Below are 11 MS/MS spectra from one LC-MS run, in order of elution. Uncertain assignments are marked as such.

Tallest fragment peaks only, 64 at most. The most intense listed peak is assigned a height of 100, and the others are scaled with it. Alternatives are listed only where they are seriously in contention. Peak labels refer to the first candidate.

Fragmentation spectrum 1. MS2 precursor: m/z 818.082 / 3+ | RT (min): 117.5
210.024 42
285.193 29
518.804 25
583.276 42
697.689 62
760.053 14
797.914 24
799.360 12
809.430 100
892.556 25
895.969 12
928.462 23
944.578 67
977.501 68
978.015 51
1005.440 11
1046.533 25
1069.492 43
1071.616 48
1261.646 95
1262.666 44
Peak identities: 518.804 b9++ | 797.914 b15++ | 809.430 b7 | 895.969 b17++ | 928.462 y8 | 977.501 b18++
Assignment: LRHSSEVKVESGVDAPVYHWVG as its M+1 isotope - highly likely, 85%
Elemental formula: C110H167N31O33

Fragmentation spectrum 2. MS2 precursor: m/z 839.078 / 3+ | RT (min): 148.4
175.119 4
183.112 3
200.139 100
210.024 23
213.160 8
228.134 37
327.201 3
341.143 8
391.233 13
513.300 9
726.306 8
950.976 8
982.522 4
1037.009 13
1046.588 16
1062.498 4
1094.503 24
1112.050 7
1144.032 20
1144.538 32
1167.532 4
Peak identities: 200.139 a2 | 213.160 IV internal | 228.134 b2 | 327.201 b3 | 726.306 b13-NH3++ | 950.976 y16++ | 1037.009 y18++ | 1046.588 y9 | 1094.503 y19++ | 1112.050 y20-CH4SO++ | 1144.032 y20++ | 1144.538 y20++ isotope | 1167.532 b10
Assignment: NIVDGDHRMEPGM[Oxidation]PESFNVLIK as its M+1 isotope - more likely than not, 70% or NIVDGDHRM[Oxidation]EPGMPESFNVLIK as its M+1 isotope - less likely, 15%
Localization is not certain.

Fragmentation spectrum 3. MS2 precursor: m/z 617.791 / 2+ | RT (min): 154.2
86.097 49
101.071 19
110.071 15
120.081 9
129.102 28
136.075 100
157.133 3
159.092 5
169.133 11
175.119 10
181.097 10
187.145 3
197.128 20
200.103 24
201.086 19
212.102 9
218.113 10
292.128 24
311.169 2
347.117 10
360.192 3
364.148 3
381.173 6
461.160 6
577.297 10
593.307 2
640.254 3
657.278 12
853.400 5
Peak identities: 101.071 Imm-Q | 136.075 Imm-Y | 159.092 Imm-W | 169.133 PV-CO internal | 197.128 PV internal | 200.103 y2-H2O | 201.086 y2-NH3 | 212.102 NP internal | 218.113 y2 | 292.128 YQ internal | 311.169 NPV internal | 347.117 b2 | 360.192 PVY internal | 364.148 y3-NH3 | 381.173 y3 | 461.160 b3 | 577.297 y5 | 640.254 b5-NH3 | 657.278 b5 | 853.400 b7
Assignment: WC[Carbamidomethyl]NPVPVYQA as its M+1 isotope - almost certain, 99%
Elemental formula: C57H80N14O15S

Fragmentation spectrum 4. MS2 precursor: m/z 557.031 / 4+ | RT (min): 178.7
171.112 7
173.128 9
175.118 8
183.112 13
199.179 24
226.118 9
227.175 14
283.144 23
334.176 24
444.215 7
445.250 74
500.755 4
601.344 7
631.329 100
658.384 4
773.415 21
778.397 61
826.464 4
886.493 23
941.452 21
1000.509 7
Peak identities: -
Assignment: none found

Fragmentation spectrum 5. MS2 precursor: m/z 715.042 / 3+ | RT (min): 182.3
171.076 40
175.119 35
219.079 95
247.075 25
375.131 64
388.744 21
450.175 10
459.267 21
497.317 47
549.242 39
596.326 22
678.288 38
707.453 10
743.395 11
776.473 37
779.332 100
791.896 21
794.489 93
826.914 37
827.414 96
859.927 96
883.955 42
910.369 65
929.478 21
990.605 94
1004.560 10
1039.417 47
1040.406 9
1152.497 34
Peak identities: 175.119 y1 | 375.131 VC[Carbamidomethyl]D internal | 388.744 b7-H2O++ | 450.175 y3 | 497.317 b4 | 549.242 y4 | 678.288 y5 | 707.453 b6 | 776.473 b7-H2O | 779.332 y6 | 794.489 b7 | 910.369 y7 | 990.605 b9 | 1039.417 y8 | 1152.497 y9
Assignment: RIQVPISPVLEMTEVC[Carbamidomethyl]DR as its M+1 isotope - almost certain, 98%
Elemental formula: C91H156N26O29S2

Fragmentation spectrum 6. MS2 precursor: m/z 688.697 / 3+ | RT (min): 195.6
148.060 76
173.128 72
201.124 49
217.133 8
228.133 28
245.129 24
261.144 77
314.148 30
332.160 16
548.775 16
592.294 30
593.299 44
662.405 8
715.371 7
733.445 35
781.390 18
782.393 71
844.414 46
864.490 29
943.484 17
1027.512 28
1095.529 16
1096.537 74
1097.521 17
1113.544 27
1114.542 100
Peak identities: 662.405 y6 | 715.371 b6 | 733.445 y7 | 844.414 b7 | 864.490 y8 | 943.484 b8
Assignment: KPFDNIEVQQMASTLLTK as its M+1 isotope - more likely than not, 75% or KPFDNIEVQ[Deamidated]QMASTLLTK - less likely, 5% or KPFDNIEVQQ[Deamidated]MASTLLTK - less likely, 5%
Deamidation and a 13C precursor both add about 1 Da.

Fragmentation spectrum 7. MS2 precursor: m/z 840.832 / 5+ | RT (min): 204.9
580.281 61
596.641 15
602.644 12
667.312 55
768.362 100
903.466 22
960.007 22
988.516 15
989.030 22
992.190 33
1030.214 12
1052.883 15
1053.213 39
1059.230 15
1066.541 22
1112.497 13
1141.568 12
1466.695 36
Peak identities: 580.281 y6 | 602.644 b17+++ | 667.312 y7 | 768.362 y8 | 903.466 b17++ | 960.007 b18++ | 992.190 b28+++ | 1112.497 y11
Assignment: KTVVDGIAHIHASFNNTIVTITDRQGNALSWATSGGSGFR as its M+1 isotope - about even, 45% or KTVVDGIAHIHASFNNTIVTITDRQGN[Deamidated]ALSWATSGGSGFR - less likely, 10%
Deamidation and a 13C precursor both add about 1 Da.

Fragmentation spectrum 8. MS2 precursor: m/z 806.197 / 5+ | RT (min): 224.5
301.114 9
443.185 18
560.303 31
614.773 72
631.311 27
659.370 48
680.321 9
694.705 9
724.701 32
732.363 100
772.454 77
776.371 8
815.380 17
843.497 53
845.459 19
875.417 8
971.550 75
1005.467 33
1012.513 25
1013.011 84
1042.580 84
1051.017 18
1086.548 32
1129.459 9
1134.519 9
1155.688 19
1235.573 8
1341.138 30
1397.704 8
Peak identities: 631.311 y5 | 732.363 y6 | 845.459 y7 | 1005.467 y8 | 1134.519 y9 | 1235.573 b24++
Assignment: GAGLDGDAVQYHAVSYEGFAPHQVPLIVEC[Carbamidomethyl]LTDNINR as its M+1 isotope - about even, 60%

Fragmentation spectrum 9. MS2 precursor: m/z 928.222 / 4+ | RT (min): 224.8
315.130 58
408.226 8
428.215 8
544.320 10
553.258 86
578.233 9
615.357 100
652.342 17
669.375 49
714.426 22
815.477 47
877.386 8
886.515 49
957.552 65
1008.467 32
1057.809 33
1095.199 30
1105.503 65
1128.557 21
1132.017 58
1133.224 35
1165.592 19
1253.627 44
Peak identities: 544.320 y4 | 615.357 y5 | 652.342 b6-NH3 | 669.375 b6 | 714.426 y6 | 815.477 y7 | 886.515 y8 | 957.552 y9 | 1165.592 b12
Assignment: IWVGNVPVGGDAPIAVQSMTNTDTNDVAATVAQIQR as its M+1 isotope - about even, 55%

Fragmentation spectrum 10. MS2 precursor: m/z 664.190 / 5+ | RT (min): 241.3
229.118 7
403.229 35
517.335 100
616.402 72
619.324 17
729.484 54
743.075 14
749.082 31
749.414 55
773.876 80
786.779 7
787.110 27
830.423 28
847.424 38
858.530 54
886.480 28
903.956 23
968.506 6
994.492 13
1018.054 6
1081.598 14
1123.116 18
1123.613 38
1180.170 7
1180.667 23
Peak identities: 229.118 ID internal | 517.335 y5 | 616.402 y6 | 729.484 y7 | 749.082 b21+++ | 749.414 b21+++ isotope | 786.779 b22+++ | 787.110 b22+++ isotope | 858.530 y8 | 1123.116 b21++ | 1123.613 b21++ isotope
Assignment: LPLVTVSTDRIDFKHPIPAGSIVELVGTVIK as its M+2 isotope - about even, 60%

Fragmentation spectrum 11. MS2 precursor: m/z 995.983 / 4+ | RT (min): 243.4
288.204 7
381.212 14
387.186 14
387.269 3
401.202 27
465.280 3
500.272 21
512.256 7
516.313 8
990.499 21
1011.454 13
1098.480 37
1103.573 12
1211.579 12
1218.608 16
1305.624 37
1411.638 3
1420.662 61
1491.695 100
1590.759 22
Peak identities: 381.212 y3 | 512.256 y4 | 1011.454 y8 | 1098.480 y9 | 1211.579 y10 | 1411.638 y12
Assignment: AQPKPAAPTPDFDSSQLSSQIASLEAELSNEQQMYAK as its M+3 isotope - about even, 45% or PQPKPAAATPDFDSSQLSSQIASLEAELSNEQQMYAK as its M+3 isotope - less likely, 10%
The evidence is split between these peptides.

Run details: The sample under study is from Pseudomonas putida KT2440. Recorded for this sample: strain: PaW85 (KT2440 isogenic); material: whole cells; genotype: wild type; medium: M9 glucose + casamino acids; time: mid-log phase. Protease for the digest: trypsin. The peptides were measured on LTQ Orbitrap XL.